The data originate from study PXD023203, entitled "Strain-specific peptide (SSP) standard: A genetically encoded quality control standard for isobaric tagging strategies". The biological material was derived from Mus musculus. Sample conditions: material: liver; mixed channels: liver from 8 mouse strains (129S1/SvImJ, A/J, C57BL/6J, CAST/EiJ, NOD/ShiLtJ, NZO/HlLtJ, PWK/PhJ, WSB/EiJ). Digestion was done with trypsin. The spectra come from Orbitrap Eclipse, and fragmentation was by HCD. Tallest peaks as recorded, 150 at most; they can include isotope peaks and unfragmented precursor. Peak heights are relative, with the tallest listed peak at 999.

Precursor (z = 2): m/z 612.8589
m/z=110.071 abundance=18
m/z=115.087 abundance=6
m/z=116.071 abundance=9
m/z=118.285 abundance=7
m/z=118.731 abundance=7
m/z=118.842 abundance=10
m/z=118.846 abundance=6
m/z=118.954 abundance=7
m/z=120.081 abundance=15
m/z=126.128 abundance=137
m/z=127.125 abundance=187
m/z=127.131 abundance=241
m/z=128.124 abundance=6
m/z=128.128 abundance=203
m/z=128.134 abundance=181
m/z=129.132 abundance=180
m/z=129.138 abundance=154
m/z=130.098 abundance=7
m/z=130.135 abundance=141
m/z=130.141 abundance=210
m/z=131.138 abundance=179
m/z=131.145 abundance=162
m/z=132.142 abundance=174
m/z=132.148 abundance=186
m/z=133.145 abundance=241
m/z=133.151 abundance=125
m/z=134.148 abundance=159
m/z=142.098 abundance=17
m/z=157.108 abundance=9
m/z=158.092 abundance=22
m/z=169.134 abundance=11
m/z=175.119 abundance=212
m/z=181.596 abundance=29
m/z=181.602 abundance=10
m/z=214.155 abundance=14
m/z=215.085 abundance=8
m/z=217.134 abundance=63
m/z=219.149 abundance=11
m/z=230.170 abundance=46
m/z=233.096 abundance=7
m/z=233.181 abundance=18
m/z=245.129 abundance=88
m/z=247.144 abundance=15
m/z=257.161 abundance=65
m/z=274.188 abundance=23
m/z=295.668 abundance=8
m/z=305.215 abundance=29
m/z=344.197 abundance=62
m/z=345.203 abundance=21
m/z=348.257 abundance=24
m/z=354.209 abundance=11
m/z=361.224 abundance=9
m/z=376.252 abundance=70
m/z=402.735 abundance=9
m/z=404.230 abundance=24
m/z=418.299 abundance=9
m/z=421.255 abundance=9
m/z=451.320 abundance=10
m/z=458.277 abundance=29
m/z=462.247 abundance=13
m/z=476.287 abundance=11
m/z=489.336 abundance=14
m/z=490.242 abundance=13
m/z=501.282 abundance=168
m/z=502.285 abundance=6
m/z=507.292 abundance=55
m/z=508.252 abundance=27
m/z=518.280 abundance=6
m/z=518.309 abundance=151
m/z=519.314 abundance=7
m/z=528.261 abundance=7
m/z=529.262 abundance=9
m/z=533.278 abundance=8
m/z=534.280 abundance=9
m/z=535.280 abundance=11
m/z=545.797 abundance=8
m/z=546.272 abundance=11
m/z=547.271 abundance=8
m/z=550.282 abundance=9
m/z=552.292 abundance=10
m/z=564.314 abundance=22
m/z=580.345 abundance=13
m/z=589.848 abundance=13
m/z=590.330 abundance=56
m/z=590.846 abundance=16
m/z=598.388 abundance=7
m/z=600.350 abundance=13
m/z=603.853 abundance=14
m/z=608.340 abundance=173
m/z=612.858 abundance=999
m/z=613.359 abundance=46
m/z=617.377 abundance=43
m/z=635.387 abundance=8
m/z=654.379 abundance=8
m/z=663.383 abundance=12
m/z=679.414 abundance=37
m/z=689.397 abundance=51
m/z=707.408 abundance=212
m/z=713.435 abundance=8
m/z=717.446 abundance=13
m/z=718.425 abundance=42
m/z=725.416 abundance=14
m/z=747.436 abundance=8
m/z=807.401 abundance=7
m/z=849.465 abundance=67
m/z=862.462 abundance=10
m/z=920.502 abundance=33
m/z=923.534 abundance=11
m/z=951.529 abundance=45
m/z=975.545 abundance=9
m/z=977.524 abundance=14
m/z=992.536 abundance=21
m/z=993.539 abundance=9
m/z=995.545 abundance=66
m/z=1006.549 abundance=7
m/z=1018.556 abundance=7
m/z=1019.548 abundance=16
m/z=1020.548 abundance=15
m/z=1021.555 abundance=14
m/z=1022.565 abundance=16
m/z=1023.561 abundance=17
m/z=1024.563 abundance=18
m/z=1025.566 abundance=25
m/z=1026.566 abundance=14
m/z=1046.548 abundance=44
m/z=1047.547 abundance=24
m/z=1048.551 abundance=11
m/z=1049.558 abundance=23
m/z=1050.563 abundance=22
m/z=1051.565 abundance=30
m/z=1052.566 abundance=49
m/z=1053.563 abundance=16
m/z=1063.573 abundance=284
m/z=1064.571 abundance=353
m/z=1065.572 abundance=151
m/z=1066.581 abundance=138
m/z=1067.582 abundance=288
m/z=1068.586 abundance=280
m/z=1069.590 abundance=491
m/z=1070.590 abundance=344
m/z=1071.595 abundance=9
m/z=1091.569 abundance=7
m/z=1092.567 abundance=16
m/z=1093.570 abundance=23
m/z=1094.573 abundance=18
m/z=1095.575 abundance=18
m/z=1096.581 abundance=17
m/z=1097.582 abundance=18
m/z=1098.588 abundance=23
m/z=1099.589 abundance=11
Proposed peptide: (tmtpro)-AMTVPFVR [almost certain]
Formula: C50[13C]7H94N12[15N]2O13S
Calculated mass: 1223.7021 Da
Error: +0.9 ppm
Intensity explained: 60%
Source protein: Trifunctional enzyme subunit alpha, mitochondrial (Hadha, Q8BMS1)
Protein's organism: Mus musculus
Measured neutral mass: 1223.703 Da
Termini: one end was not made by the enzyme
Residues whose order the peaks leave open: none
Peak assignments:
120.081,imm F
126.128,reporter ion
127.125,reporter ion
127.131,reporter ion
128.124,reporter ion
128.128,reporter ion
128.134,reporter ion
129.132,reporter ion
129.138,reporter ion
130.135,reporter ion
130.141,reporter ion
131.138,reporter ion
131.145,reporter ion
132.142,reporter ion
132.148,reporter ion
133.145,reporter ion
133.151,reporter ion
134.148,reporter ion
157.108,y(1)-H2O
158.092,y(1)-NH3
175.119,y(1)
257.161,y(2)-NH3
274.188,y(2)
305.215,tag ion
344.197,internal-VPF
345.203,internal-VPF isotope
348.257,a(1)
376.252,b(1)
404.230,y(3)-NH3
421.255,y(3)
501.282,y(4)-NH3
502.285,y(4)-NH3 isotope
507.292,b(2)
518.309,y(4)
519.314,y(4) isotope
580.345,a(3)
590.330,b(3)-H2O
600.350,y(5)-NH3
603.853,p-H2O 2+
608.340,b(3)
612.858,p 2+
613.359,p 2+ isotope
617.377,y(5)
679.414,a(4)
689.397,b(4)-H2O
707.408,b(4)
718.425,y(6)
849.465,y(7)
923.534,a(6)
951.529,b(6)